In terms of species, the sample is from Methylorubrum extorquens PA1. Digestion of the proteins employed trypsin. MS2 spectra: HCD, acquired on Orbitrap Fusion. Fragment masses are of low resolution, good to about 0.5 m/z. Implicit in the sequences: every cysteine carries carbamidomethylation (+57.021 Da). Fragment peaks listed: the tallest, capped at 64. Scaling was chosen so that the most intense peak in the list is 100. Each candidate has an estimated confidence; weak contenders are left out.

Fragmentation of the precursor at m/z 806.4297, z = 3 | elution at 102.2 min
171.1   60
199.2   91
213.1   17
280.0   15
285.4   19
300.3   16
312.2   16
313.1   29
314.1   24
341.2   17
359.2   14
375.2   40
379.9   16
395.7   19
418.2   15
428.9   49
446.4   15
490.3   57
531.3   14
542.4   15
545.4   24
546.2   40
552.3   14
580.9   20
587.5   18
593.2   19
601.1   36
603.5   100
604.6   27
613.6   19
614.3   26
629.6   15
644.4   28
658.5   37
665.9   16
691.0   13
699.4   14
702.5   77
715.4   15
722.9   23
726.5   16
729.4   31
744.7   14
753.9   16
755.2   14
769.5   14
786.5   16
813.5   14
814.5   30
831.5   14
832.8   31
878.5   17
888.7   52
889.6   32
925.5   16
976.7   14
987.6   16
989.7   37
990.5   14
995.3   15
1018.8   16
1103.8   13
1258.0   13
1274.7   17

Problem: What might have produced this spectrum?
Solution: VVISGMGIVSSIGNNTGEVLDSLR, very high

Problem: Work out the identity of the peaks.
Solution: y3 = 375.2, y4 = 490.3, y5 = 603.5, y6 = 702.5, y7 = 831.5, y8 = 888.7, y9 = 989.7, y10 = 1103.8, y12 = 1274.7, b2 = 199.2, b3 = 312.2, b6 = 587.5, b7 = 644.4, b9²⁺ = 428.9, b13²⁺ = 601.1, y7-H2O = 813.5, a2 = 171.1, y5 iso1 = 604.6, y8 iso1 = 889.6, y9 iso1 = 990.5

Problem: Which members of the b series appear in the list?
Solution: b2, b3, b6, b7, b9 and b13.